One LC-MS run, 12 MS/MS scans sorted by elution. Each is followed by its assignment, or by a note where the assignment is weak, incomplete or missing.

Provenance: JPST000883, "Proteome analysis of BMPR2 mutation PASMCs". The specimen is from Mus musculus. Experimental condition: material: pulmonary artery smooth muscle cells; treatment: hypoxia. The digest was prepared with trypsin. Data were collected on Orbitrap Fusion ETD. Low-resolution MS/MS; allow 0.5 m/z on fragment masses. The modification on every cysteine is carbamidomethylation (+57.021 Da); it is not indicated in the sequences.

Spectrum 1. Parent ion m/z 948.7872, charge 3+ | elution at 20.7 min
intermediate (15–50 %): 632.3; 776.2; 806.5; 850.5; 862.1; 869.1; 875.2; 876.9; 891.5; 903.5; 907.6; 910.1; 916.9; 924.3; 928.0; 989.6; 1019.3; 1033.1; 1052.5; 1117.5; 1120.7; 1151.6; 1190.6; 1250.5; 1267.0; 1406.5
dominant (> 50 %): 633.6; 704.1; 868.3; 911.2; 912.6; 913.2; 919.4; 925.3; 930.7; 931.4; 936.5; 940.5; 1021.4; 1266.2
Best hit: ISEIPNRDGHATDEEKLASTSSCAQK (fairly confident, 90%)
Modifications: only the fixed ones; Elemental formula: C115H190N36O46S
Annotation:
868.3	y8
925.3	b8
911.2	y25(3+)
704.1	b13(2+)
1190.6	b11
1052.5	y10
1406.5	b13
869.1	y8 isotope
1250.5	b23(2+)

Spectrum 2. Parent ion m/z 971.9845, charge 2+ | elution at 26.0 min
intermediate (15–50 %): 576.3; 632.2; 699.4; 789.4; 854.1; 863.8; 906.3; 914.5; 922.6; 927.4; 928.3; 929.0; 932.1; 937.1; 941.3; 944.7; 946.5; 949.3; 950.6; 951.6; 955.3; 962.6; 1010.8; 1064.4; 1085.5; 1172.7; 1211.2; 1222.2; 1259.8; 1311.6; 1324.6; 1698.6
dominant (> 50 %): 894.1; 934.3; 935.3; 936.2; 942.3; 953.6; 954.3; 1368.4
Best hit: RRQEEEAAVLEAGEEAR (tentative, 60%) / another sequence or form (tentative, 40%)
Annotation:
894.1	y16(2+)
1311.6	b11
962.6	precursor-H2O(2+)
632.2	y6
699.4	b5

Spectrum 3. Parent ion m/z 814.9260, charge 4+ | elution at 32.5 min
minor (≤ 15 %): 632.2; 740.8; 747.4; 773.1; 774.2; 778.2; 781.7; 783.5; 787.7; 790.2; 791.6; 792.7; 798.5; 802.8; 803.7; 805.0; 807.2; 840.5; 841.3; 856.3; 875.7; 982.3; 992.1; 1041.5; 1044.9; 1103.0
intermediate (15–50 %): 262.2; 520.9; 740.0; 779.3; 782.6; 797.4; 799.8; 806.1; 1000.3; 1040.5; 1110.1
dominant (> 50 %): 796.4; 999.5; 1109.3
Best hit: KRPEVTEPEEVASEEKLHKPPVDVGVDSR (fairly confident, 90%)
Modifications: none; Elemental formula: C140H230N40O49
Annotation:
999.5	b27(3+)
1109.3	b19(2+)
740.0	b19(3+)
520.9	y10(2+)
782.6	b14-H2O(2+)
1040.5	y10
262.2	y2
982.3	y18(2+)
791.6	b14(2+)
840.5	b7
1041.5	y10 isotope
632.2	y6
774.2	y14(2+) or y21(3+)
747.4	y7
841.3	b7 isotope
1044.9	b18(2+)
856.3	b15(2+)

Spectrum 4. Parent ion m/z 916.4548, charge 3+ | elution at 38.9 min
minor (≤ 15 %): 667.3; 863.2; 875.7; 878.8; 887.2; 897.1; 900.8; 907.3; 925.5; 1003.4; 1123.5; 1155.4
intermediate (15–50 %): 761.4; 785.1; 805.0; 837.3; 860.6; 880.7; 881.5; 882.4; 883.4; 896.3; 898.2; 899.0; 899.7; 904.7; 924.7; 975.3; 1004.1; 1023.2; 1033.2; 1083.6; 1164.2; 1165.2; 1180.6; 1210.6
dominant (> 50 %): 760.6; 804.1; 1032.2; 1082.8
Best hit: GYSLYTGGTGALSPGGPQAQNSPRPASR (fairly confident, 90%)
Modifications: none; Elemental formula: C117H183N37O40
Annotation:
804.1	y16(2+)
760.6	y15(2+)
1082.8	y23(2+)
1032.2	y22(2+)
1164.2	y24(2+)
860.6	y17(2+)
896.3	y18(2+)
924.7	y19(2+)
1210.6	b13-H2O
975.3	y20(2+)
882.4	b9-H2O
1003.4	y21(2+)
1123.5	b12-H2O
667.3	b6-H2O

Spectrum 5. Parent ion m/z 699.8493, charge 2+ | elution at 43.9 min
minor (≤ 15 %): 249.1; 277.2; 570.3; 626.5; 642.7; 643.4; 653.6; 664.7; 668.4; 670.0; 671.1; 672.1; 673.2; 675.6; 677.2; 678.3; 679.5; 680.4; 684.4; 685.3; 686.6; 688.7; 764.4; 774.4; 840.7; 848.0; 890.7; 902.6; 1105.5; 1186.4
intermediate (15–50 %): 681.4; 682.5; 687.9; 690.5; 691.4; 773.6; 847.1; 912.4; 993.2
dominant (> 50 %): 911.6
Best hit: KQEQESFLDFK (fairly confident, 90%)
Modifications: none; Elemental formula: C63H95N15O21
Annotation:
1105.5	b9
643.4	b5
277.2	y2-NH3

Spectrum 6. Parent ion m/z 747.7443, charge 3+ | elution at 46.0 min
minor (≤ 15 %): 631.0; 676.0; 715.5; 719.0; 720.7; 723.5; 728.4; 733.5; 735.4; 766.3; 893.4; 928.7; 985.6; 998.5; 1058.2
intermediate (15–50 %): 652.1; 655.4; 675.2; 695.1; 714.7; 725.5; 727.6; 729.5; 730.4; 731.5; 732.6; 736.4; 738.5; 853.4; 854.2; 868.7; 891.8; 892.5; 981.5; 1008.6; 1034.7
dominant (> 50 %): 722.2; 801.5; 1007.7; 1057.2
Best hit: KVASRPGPVPEAAQSFLYAPR (confident, 99%)
Modifications: none; Elemental formula: C102H161N29O28
Annotation:
1057.2	y20(2+)
1007.7	y19(2+)
981.5	y8
853.4	y7
892.5	b9
738.5	b15(2+)
695.1	b14(2+)
675.2	y12(2+)
868.7	b17(2+)
928.7	y17(2+)
631.0	b13(2+)
985.6	b19(2+)
893.4	b9 isotope
766.3	y6

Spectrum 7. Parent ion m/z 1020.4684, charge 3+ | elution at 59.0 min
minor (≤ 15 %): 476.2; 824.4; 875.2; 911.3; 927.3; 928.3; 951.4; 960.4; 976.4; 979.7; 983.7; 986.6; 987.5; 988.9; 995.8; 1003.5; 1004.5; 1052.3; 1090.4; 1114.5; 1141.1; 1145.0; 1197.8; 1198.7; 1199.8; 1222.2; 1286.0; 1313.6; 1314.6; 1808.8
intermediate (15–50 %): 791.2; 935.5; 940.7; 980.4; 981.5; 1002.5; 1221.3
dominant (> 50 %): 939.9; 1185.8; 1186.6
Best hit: WGPPQVDGGSPISCYAVEMTPADKDEPR (tentative, 60%) / another sequence or form (tentative, 40%)
Annotation:
939.9	y26(3+)
951.4	b18(2+)
1199.8	b23-H2O(2+)
927.3	y8

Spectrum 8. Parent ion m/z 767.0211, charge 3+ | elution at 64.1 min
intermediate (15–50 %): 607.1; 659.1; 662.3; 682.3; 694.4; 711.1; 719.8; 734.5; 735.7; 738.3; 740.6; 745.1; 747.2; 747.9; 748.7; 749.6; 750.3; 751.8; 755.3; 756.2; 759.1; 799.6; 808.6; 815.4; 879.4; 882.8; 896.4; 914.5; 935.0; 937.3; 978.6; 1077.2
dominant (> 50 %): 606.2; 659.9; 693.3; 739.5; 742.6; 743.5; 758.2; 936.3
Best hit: WEVAAERAWTGGTESEMFNK (tentative, 60%) / another sequence or form (tentative, 40%)
Annotation:
755.3	y6
1077.2	b19(2+)
662.3	y18(3+)
756.2	y6 isotope
896.4	b8-NH3
738.3	y6-NH3

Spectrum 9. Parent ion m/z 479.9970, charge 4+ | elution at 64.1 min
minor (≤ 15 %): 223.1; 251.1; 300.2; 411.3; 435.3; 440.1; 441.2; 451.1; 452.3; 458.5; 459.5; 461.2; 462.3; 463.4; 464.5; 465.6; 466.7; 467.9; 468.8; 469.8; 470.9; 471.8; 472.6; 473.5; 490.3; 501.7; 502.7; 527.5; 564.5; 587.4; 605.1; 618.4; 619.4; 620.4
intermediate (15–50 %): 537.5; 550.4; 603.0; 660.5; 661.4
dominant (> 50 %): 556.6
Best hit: SYSPYDMLESIKKEVK (fairly confident, 90%)
Modifications: none; Elemental formula: C86H137N19O28S
Annotation:
556.6	y14(3+)
660.5	y11(2+)
537.5	y9(2+)
603.0	y10(2+)
223.1	a2
527.5	y13(3+)
251.1	b2
435.3	b4

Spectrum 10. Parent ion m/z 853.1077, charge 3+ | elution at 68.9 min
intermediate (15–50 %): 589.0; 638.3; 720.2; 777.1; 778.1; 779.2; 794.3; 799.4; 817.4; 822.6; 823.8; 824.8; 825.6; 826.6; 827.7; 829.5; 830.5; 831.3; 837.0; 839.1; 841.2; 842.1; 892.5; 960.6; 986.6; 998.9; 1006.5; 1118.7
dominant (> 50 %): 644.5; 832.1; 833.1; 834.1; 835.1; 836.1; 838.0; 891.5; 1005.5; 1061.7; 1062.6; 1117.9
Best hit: ITYRDGLTGELGYLNPGVFTQSR (tentative, 60%) / another sequence or form (tentative, 40%)
Annotation:
891.5	y8
834.1	b15(2+)
1005.5	y9
777.1	b14(2+)
892.5	y8 isotope
1006.5	y9 isotope
960.6	b18(2+)
638.3	y5
794.3	y7

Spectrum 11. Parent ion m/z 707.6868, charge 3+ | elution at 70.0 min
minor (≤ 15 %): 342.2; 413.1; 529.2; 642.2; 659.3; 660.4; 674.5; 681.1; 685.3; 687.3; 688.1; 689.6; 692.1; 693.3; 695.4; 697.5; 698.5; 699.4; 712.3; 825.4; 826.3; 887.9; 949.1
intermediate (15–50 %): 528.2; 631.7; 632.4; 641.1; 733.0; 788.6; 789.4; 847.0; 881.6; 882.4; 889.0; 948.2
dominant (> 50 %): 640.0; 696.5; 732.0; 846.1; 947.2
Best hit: EVMADLALPMADGREFSLR (fairly confident, 90%)
Modifications: none; Elemental formula: C91H149N25O29S2
Annotation:
732.0	y13(2+)
640.0	y11(2+)
696.5	y12(2+)
846.1	y15(2+)
947.2	y17(2+)
881.6	y16(2+)
788.6	y14(2+)
528.2	b5-H2O
825.4	b8-H2O
342.2	b3-H2O
659.3	b6
529.2	b5-H2O isotope
687.3	y12-H2O(2+)
413.1	b4-H2O
712.3	b7-H2O

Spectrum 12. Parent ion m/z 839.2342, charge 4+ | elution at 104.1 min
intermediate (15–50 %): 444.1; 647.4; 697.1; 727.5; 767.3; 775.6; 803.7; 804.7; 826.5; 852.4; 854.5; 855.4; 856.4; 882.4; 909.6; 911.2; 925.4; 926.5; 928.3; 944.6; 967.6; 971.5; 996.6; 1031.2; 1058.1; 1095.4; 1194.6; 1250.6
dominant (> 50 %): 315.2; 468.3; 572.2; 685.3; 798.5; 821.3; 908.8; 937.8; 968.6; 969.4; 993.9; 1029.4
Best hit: ALVIAPLFGIAQVVYFLGIAESLLGLLQEPQA (fairly confident, 90%)
Modifications: none; Elemental formula: C161H257N35O42
Annotation:
685.3	y6
968.6	y9
908.8	b17(2+)
1029.4	b20(2+)
468.3	b5
315.2	y3
572.2	y5
798.5	y7
993.9	b19(2+)
852.4	b16(2+)
855.4	y8
1250.6	b24(2+)
1194.6	b12
882.4	b9
444.1	y4
854.5	a9
697.1	b14(2+)
647.4	b13(2+)